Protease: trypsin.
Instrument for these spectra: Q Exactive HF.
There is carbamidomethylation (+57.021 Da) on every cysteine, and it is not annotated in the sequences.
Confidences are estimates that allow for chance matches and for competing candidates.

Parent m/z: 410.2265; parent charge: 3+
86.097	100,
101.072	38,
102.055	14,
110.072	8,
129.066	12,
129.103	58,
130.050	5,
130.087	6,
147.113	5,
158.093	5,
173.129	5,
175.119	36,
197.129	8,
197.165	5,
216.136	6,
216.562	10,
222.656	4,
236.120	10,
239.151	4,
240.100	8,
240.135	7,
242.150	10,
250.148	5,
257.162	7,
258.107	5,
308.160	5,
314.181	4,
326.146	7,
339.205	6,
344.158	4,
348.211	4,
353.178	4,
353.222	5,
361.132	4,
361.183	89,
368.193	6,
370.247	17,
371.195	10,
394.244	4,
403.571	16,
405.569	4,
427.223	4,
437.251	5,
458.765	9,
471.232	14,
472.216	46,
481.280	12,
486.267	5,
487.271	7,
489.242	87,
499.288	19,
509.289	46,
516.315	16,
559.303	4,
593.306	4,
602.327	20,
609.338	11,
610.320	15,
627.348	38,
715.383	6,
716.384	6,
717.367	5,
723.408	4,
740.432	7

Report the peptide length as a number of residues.
It has 10 residues.

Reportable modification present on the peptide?
None to report.

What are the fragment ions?
86.097 imm L/I; 101.072 imm Q; 102.055 imm E; 158.093 y_1-NH3; 175.119 y_1; 236.120 y_4-H2O++; 239.151 b_2-H2O; 240.100 internal EQ-H2O; 240.135 b_2-NH3; 242.150 internal QL; 250.148 b_4++; 257.162 b_2; 258.107 internal EQ; 314.181 b_5++; 344.158 y_3-NH3; 353.222 b_3-NH3; 361.183 y_3; 370.247 b_3; 371.195 internal QLE; 471.232 y_4-H2O; 472.216 y_4-NH3; 481.280 b_4-H2O; 489.242 y_4; 499.288 b_4; 602.327 y_5; 609.338 b_5-H2O; 610.320 b_5-NH3; 627.348 b_5; 723.408 b_6-NH3; 740.432 b_6

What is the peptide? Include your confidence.
- KQLEQLQGER, 0.99

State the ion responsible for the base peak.
The peak at m/z 86.097 belongs to imm L/I, i.e. the immonium ion of leucine or isoleucine.

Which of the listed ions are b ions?
b2, b3, b4, b5 and b6.

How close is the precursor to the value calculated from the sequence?
Calculated m/z 410.2263 implies an error of +0.4 ppm.